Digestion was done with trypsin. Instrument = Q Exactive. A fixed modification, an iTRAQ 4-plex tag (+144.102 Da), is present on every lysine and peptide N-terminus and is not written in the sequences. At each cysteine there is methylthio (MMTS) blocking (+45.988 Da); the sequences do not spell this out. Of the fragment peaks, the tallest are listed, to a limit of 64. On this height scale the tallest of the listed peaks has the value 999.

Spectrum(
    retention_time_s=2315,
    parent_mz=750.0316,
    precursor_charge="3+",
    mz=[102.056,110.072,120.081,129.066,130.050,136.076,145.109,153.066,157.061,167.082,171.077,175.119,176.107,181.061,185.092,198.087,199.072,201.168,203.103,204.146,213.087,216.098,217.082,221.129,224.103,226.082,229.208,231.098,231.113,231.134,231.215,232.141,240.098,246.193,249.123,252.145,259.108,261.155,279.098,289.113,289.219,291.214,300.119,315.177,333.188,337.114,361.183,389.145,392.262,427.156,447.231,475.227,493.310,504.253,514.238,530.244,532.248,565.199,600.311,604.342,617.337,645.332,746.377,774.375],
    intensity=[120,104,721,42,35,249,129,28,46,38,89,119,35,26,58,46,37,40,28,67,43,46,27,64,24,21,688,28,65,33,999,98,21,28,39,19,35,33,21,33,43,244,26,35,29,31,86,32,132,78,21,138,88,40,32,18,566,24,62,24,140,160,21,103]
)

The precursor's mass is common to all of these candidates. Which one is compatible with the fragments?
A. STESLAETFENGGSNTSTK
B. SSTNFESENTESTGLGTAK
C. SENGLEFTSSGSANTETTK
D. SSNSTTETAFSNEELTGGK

C, SENGLEFTSSGSANTETTK. Matching the b and y ions to the spectrum gives 4 for A, 2 for B, 9 for C and 2 for D.

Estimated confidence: almost certain
Peak labels:
102.056 E immonium
120.081 F immonium
145.109 tag ion
198.087 GSA-H2O internal
204.146 a(1)
216.098 GSA internal
232.141 b(1)
291.214 y(1)
333.188 a(2)
361.183 b(2)
392.262 y(2)
447.231 a(3)
475.227 b(3)
493.310 y(3)
504.253 a(4)
514.238 b(4)-H2O
532.248 b(4)
604.342 y(4)-H2O
617.337 a(5)
645.332 b(5)
746.377 a(6)
774.375 b(6)